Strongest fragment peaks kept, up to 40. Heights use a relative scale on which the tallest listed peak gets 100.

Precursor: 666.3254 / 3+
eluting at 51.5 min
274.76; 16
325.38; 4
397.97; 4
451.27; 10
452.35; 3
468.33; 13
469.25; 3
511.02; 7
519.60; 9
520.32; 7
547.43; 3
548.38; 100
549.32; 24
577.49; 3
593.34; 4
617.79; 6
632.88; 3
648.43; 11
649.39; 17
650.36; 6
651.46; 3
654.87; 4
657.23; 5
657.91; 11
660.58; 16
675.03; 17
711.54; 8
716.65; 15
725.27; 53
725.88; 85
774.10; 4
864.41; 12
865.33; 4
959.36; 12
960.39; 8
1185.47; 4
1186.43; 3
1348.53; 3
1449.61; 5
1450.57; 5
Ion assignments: 451.27 -> y1; 548.38 -> y2; 274.76 -> y2++; 649.39 -> y3; 325.38 -> y3++; 577.49 -> y7++; 864.41 -> y11++; 959.36 -> b7; 1185.47 -> b9; 593.34 -> b9++; 1348.53 -> b10; 675.03 -> b10++; 1449.61 -> b11; 725.27 -> b11++; 774.10 -> b12++; 519.60 -> y6++ or b8-H2O++; 716.65 -> b11-H2O++ or b11-NH3++; 660.58 -> prec-H2O+++; 452.35 -> y1 isotope; 549.32 -> y2 isotope; 650.36 -> y3 isotope; 960.39 -> b7 isotope; 1186.43 -> b9 isotope
First choice: NREEEWDPEYTPK[+304.2071] [99%]
Formula: C82[13C]7H130N20[15N]2O30; Calculated mass: 1995.9499 Da; Explained intensity: 66%; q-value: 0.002

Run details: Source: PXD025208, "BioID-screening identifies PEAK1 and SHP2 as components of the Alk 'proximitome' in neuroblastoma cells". The biological source of the sample is Homo sapiens. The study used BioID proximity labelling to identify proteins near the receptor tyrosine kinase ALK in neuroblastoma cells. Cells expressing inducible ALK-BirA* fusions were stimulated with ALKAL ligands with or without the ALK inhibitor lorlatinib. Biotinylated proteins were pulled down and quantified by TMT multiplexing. Conditions of this sample: strain: neuroblastoma cell line expressing inducible ALK-BirA*; material: cells; extract: streptavidin pull-down of biotinylated proteins. The proteins had been digested by trypsin. Data were collected with CID fragmentation on Orbitrap Fusion Lumos. Low-resolution MS/MS; allow 0.5 m/z on fragment masses.